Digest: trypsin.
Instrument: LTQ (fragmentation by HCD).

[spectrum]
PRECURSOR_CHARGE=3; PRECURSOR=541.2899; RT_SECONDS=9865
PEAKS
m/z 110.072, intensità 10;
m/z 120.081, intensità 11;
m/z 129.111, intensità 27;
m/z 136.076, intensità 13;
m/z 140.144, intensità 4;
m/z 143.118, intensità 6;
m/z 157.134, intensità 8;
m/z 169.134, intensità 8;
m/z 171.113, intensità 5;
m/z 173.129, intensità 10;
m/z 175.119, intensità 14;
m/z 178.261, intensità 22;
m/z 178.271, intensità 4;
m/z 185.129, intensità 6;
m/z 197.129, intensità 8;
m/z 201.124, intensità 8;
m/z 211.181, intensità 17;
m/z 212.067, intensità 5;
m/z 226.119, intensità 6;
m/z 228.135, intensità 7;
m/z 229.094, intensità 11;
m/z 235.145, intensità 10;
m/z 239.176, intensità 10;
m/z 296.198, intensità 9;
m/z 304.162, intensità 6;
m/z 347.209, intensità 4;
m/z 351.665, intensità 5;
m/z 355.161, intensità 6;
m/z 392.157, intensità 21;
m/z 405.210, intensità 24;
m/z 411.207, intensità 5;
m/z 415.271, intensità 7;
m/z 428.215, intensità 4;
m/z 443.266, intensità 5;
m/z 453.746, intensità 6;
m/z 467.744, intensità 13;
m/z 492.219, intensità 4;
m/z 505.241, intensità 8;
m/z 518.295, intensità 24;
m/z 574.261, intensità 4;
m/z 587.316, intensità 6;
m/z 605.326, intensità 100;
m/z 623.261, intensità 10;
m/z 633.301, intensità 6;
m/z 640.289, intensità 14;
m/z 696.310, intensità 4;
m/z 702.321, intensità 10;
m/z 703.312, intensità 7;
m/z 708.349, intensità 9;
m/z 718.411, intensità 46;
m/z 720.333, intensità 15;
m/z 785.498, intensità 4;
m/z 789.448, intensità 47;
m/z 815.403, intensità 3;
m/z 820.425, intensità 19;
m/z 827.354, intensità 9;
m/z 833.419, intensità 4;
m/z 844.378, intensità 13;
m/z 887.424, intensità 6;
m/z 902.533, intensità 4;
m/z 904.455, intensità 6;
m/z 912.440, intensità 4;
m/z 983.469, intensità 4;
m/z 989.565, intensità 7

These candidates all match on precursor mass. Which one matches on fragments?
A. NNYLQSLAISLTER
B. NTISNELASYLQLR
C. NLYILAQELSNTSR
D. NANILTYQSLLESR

The answer is NNYLQSLAISLTER, option A.

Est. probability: 99%
Matched peaks:
m/z 136.08: Imm-Y
m/z 157.13: internal LA-CO
m/z 173.13: internal SL-CO
m/z 175.12: y1
m/z 185.13: internal LA
m/z 201.12: internal SL
m/z 212.07: b2-NH3
m/z 229.09: b2
m/z 304.16: y2
m/z 392.16: b3
m/z 405.21: y3
m/z 505.24: b4
m/z 518.30: y4
m/z 587.32: y5-H2O
m/z 605.33: y5
m/z 633.30: b5
m/z 702.32: b6-H2O
m/z 703.31: b6-NH3
m/z 718.41: y6
m/z 720.33: b6
m/z 789.45: y7
m/z 815.40: b7-H2O
m/z 833.42: b7
m/z 887.42: b8-NH3
m/z 902.53: y8
m/z 904.46: b8
m/z 989.57: y9